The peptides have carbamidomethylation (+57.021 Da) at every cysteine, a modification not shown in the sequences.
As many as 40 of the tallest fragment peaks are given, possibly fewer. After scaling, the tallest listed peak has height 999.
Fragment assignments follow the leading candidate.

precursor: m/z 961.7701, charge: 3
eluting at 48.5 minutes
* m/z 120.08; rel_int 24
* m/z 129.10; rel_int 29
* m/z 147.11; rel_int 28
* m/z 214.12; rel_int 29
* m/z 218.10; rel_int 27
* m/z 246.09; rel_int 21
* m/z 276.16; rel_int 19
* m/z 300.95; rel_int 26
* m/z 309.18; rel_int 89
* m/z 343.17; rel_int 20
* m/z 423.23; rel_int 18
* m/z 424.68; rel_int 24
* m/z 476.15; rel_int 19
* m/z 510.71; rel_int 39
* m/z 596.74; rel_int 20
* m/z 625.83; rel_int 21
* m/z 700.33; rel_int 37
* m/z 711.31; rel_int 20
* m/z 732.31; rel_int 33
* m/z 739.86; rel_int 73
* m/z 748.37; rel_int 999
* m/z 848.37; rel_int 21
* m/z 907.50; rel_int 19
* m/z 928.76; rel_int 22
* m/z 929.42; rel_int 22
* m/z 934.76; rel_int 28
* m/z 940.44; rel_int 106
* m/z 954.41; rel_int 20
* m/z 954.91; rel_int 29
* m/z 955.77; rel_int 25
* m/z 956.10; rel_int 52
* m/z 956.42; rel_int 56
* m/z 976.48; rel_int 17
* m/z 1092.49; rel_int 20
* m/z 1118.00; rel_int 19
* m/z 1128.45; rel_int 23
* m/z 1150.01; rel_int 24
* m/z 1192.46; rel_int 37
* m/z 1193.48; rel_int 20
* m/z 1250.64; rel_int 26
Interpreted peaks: 424.68 is y7++; 510.71 is y9++; 1192.46 is y11; 596.74 is y11++; 732.31 is y14++; 954.41 is y18++; 1092.49 is y20++; 1150.01 is y21++; 214.12 is b2; 343.17 is b3; 976.48 is b8; 956.42 is y9-CH4SO; 1118.00 is y21-CH4SO++; 940.44 is p-CH4SO+++; 955.77 is p-H2O+++; 956.10 is p-NH3+++; 954.91 is y18++ M+1
Candidates, best first:
* VNENKDYLSELDSAIGDGDHGM[Oxidation]NM[Oxidation]AR: high, 90%
Mods: oxidation on M22 and oxidation on M24
Monoisotopic mass: 2882.2447 Da
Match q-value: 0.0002
Source protein: phosphoenolpyruvate--glycerone phosphotransferase (dhaL, A0AAW9K7H3)
Residues whose order the peaks leave open: V1-N2, N4-K5, Y7-L8, S9-D12, S13-I15, G16-D17, G18-D19, H20-R26

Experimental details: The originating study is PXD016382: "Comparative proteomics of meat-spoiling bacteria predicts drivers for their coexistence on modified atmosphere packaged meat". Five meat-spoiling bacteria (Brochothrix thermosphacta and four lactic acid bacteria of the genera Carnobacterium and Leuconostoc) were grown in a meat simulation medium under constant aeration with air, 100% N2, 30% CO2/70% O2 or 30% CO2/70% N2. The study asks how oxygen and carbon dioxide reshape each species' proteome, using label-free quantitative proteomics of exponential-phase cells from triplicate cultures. Recorded for this sample: material: bacterial cells; medium: meat simulation medium; time: exponential growth phase. The protease here was trypsin. MS2 spectra: HCD, acquired on Q Exactive HF-X.